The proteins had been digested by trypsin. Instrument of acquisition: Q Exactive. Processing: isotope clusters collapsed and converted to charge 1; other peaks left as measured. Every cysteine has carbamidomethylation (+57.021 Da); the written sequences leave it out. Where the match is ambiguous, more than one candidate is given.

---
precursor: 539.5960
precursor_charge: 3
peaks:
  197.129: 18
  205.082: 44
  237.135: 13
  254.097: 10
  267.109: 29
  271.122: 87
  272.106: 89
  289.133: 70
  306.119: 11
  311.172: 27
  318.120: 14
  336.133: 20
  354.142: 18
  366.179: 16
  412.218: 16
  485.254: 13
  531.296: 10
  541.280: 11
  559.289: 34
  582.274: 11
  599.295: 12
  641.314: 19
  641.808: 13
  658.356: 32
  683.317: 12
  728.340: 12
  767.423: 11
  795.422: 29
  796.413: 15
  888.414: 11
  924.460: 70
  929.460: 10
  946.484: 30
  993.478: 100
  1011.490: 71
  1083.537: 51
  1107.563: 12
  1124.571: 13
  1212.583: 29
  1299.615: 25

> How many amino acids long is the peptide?
Peptide length = 14 residues.

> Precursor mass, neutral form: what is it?
From (m/z − 1.00728) × 3 we get 1615.766 Da.

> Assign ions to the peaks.
205.082: y2 +AD
289.133: b2 +CK
485.254: b4 +PV
599.295: b5 +N
946.484: b8 +TFV
1083.537: b9 +H
1212.583: b10 +E
1299.615: b11 +S
271.122: b2-H2O
272.106: b2-NH3
582.274: b5-NH3
683.317: b6-NH3
929.460: b8-NH3
197.129: internal-PV
237.135: internal-VH
267.109: internal-HE
311.172: internal-PVN
336.133: internal-HES-H2O
354.142: internal-HES
366.179: internal-VHE
412.218: internal-PVNT
559.289: internal-PVNTF
658.356: internal-PVNTFV

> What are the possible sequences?
CKPVNTFVHESLAD (near certain)